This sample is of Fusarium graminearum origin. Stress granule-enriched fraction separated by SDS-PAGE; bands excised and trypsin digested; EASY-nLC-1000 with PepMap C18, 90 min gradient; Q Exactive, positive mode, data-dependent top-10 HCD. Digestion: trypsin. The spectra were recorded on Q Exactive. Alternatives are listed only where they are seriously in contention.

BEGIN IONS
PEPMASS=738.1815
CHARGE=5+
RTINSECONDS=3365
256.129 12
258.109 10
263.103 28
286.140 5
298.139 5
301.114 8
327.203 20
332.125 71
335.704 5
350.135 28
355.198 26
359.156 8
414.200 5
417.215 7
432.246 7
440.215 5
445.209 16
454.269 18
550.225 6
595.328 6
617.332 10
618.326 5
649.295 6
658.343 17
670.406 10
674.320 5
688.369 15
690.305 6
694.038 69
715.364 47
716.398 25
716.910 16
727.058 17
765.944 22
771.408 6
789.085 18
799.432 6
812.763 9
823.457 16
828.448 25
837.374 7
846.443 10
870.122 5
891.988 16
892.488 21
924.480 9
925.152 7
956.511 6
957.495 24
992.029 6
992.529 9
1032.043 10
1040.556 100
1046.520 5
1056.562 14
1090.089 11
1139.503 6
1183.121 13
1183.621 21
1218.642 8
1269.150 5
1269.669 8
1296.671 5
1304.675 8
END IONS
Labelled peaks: 670.406 y5; 335.704 y5 2+; 765.944 y13 2+; 823.457 y14 2+; 891.988 y15 2+; 956.511 y16 2+; 992.029 y17 2+; 1040.556 y18 2+; 694.038 y18 3+; 1090.089 y19 2+; 727.058 y19 3+; 1183.121 y21 2+; 789.085 y21 3+; 1218.642 y22 2+; 812.763 y22 3+; 846.443 y23 3+; 1304.675 y24 2+; 870.122 y24 3+; 924.480 y25 3+; 957.495 y26 3+; 263.103 b2; 350.135 b3; 1269.150 b25 2+; 1032.043 y18-NH3 2+; 332.125 b3-H2O; 445.209 b4-H2O; 256.129 internal-PTG; 258.109 internal-AGE; 286.140 internal-GEV; 298.139 internal-PAE; 355.198 internal-PTGV; 359.156 internal-TAGE; 454.269 internal-PTGVV; 550.225 internal-PAEHD; 617.332 internal-PTGVVY; 649.295 internal-PAEHDV; 892.488 y15 2+ isotope; 992.529 y17 2+ isotope; 1183.621 y21 2+ isotope
Ranked matches:
* DFSIPTGVVYATAGEVPAEHDVPLAHTIEPELRR - 0.99
Modified residues: none
Calculated monoisotopic mass: 3685.8740 Da
Error: -0.8 ppm
Observed mass: 3685.871 Da
Residues whose order the peaks leave open: D1-F2, I4-V8, G14-E15, V22-A25, H26-E29, P30-R34